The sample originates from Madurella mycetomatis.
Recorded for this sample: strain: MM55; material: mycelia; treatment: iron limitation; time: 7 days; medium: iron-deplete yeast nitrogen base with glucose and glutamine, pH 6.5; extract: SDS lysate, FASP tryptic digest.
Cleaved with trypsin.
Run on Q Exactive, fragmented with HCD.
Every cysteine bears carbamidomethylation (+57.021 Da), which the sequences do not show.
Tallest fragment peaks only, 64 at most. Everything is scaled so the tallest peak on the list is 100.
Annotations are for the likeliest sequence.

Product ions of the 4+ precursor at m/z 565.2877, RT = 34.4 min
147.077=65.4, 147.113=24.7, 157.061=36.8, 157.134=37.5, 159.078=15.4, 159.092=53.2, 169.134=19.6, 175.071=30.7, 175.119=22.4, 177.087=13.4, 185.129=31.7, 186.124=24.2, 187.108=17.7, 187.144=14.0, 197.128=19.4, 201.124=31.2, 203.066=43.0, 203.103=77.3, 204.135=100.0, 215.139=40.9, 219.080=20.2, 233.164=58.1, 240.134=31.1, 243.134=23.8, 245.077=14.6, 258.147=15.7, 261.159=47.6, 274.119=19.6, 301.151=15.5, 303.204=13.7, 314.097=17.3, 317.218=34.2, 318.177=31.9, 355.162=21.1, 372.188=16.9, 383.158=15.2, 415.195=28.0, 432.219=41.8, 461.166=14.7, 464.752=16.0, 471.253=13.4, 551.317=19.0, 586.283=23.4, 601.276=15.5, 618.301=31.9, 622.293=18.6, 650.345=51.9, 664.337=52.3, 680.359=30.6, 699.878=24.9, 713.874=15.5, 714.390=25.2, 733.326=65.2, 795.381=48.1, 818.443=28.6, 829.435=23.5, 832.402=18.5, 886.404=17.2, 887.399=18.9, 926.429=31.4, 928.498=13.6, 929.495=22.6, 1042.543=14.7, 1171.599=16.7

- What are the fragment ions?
  147.113: y1
159.092: immonium W
186.124: y2-H2O
187.108: y2-NH3
204.135: y2
240.134: b2-H2O
258.147: b2
301.151: y3-NH3
318.177: y3
355.162: b3-NH3
372.188: b3
415.195: y4-NH3
432.219: y4
471.253: b4
586.283: b5
601.276: y5-NH3
618.301: y5
664.337: b11++
713.874: b12++
733.326: y6
832.402: y7

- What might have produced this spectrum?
  KENVDNFQRPVVVDWNNGK
Confidence in the match: firm

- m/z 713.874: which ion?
  The annotation at m/z 713.874 is b12++, which stands for the first 12 residues (KENVDNFQRPVV), charge 2+.

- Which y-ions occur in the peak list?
  y1, y2, y3, y4, y5, y6 and y7.

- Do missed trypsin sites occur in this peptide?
  The chain stayed uncut after K1, which makes 1.

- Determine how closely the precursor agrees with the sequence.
  By calculation the m/z is 565.2883, which means an error of -1.0 ppm.